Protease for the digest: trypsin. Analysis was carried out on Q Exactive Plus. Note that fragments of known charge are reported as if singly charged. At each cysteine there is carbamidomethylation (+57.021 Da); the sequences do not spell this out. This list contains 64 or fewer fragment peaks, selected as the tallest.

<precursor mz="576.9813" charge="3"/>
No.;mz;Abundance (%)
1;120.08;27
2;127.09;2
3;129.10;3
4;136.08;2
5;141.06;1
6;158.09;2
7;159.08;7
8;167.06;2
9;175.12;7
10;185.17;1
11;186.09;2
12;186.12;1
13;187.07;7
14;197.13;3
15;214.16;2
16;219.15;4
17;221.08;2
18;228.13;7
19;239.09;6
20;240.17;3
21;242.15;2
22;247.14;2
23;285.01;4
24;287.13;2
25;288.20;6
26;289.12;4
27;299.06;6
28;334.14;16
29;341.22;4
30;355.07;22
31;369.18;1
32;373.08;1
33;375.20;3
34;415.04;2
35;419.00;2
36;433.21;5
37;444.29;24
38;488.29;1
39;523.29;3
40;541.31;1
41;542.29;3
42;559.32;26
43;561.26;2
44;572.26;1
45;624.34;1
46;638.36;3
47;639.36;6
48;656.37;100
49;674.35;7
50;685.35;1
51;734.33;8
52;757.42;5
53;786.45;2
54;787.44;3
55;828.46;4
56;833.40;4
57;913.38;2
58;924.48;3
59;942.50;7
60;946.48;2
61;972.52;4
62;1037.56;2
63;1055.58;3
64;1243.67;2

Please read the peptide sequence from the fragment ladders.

A precursor at m/z 576.9813 with charge 3+ means a neutral mass of 1727.922 Da.

y ladder as read from the C-terminus, with water plus a proton (19.018) as the base:
y1 175.12: +156.10 = R
y2 288.20: +113.08 = L/I
y ion 444.29: +156.09 = a gap consistent with R, or G + V
y ion 559.32: +115.03 = tentatively D
y ion 656.37: +97.05 = P
y ion 757.42: +101.05 = T
y ion 828.46: +71.04 = A
y ion 942.50: +114.04 = N
y ion 1055.58: +113.08 = L/I
Step from the last y ion to MH+: 673.35 = a gap, left open

The b series goes from the N-terminus, and its starting value is a proton (1.007):
b ion 187.07: +186.06 = a gap consistent with W, or A + D, or E + G
b ion 334.14: +147.07 = F
b ion 433.21: +99.07 = V
b ion 674.35: +241.14 = a gap consistent with L/I + Q
b ion 972.52: +298.17 = a gap, left open

So far the sequence reads [gap 186.06]FV[gap 241.14]LNATP[gap 115.03][gap 156.09]LR, with masses in place of the unread parts. L is written for L/I.

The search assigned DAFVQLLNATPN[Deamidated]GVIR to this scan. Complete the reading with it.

186.06 = DA (calculated 186.064)
241.14 = QL (calculated 241.143)
115.03 = N[Deamidated] (calculated 115.027)
156.09 = GV (calculated 156.090)
Calculated mass 1727.921 Da; observed 1727.922 Da.

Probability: 99%
Peak assignments: 175.12 (y1), 288.20 (y2), 444.29 (y4), 559.32 (y5), 656.37 (y6), 757.42 (y7), 828.46 (y8), 942.50 (y9), 1055.58 (y10), 187.07 (b2), 334.14 (b3), 433.21 (b4), 674.35 (b6), 972.52 (b9), 158.09 (y1-NH3), 542.29 (y5-NH3), 924.48 (y9-H2O), 159.08 (a2), 186.09 (internal-NA), 214.16 (internal-QL-CO), 219.15 (internal-FV-CO), 228.13 (internal-VQ), 242.15 (internal-QL), 247.14 (internal-FV), 287.13 (internal-NAT), 341.22 (internal-VQL), 369.18 (internal-PN[Deamidated]GV), 375.20 (internal-FVQ), 488.29 (internal-FVQL), 120.08 (immonium F)